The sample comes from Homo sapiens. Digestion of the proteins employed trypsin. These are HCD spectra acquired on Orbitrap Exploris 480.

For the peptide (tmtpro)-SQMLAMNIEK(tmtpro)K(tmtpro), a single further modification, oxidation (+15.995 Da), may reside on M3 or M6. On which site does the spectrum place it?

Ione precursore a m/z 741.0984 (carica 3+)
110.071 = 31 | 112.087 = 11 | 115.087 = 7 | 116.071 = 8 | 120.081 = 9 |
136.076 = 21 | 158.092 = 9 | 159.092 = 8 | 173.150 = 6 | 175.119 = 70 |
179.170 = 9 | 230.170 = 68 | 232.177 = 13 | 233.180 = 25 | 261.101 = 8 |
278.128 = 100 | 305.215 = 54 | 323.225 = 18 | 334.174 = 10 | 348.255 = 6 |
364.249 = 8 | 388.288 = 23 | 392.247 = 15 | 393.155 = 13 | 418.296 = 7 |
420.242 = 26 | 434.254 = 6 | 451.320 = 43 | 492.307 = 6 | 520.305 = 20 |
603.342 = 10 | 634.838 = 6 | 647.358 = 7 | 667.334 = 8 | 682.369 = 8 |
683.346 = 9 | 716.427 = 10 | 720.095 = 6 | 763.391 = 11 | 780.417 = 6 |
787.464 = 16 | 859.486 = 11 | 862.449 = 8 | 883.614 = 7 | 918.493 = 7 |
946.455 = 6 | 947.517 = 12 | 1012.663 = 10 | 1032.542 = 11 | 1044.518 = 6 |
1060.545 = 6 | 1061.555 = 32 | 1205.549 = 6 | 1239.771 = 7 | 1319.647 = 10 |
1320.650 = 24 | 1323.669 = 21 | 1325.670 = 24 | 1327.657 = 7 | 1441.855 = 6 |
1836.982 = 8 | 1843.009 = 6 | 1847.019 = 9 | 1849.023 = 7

b3 at 667.334, b4 at 780.417 and y7 at 1441.855 will fit M3 but will not fit M6. Assigned site M3: (tmtpro)-SQM(ox)LAMNIEK(tmtpro)K(tmtpro).

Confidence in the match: high, 99%
Fragment matches: a1 (364.249) | b1 (392.247) | y1 (451.320) | a2 (492.307) | b2 (520.305) | b3 (667.334) | b4-NH3 (763.391) | b4 (780.417) | y2 (883.614) | b6-CH4SO (918.493) | y3 (1012.663) | b7-CH4SO (1032.542) | y5 (1239.771) | b9-H2O (1320.650) | y7 (1441.855)